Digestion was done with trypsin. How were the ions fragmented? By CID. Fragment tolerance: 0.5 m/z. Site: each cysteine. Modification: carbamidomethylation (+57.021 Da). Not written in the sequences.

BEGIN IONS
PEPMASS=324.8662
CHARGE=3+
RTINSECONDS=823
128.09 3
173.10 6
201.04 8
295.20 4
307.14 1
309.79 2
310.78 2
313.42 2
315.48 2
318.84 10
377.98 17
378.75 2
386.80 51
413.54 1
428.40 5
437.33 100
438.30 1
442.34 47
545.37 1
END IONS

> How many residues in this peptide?
Residue count: 8.

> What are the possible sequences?
VTQVLREK - firm, 99%

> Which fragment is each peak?
mz,ion
437.33,y7++
386.80,y6++
377.98,y6-H2O++
318.84,precursor-H2O+++
201.04,b2+
173.10,a2+
545.37,y4+

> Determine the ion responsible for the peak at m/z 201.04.
The ion b2+ accounts for m/z 201.04: the first 2 residues (VT), charge 1+.

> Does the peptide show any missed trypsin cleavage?
1 altogether: after R6.